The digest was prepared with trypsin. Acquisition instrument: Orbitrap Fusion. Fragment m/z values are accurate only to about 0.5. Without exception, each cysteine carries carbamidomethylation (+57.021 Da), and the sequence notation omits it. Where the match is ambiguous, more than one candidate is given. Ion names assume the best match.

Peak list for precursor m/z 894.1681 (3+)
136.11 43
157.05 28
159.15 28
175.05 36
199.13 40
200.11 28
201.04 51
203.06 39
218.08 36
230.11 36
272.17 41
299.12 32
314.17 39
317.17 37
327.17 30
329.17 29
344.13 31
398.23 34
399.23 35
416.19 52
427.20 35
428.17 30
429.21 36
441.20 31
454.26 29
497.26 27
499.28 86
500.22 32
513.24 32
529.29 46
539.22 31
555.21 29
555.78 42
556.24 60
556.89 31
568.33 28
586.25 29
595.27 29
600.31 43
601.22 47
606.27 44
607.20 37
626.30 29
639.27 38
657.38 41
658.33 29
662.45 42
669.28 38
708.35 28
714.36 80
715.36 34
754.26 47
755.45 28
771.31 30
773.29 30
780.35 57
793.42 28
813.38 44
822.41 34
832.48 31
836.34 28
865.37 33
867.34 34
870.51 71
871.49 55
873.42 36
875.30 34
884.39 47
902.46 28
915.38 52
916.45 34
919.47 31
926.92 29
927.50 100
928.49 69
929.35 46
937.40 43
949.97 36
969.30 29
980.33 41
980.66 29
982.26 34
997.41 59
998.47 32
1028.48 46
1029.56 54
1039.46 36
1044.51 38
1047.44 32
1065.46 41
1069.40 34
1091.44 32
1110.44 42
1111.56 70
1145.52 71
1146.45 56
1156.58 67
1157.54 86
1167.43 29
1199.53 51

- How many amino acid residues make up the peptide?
  Length: 27 residues.

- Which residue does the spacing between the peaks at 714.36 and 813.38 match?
  A gap of 99.02 fits valine (V), residue mass 99.07.

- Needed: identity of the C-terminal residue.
  Lysine [K].

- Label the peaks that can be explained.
  y2	218.08
y3	317.17
y3²⁺	159.15
y4	416.19
y5	529.29
y6	657.38
y6²⁺	329.17
y7	714.36
y8	813.38
y9	870.51
y10	927.50
y11	1028.48
y13	1156.58
b2	203.06
b4	429.21
b11	1199.53
y3-H2O	299.12
y4-H2O	398.23
y14-H2O²⁺	626.30
a2	175.05
a3	272.17
y7 isotope	715.36
y10 isotope	928.49

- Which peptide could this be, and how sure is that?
  TTPESNQITNILVLGATGGVGQIVVAK
How sure: very strong, 99%

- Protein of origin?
  Male sterility-like (Tery_4583, Q10W15), residues 20 to 46.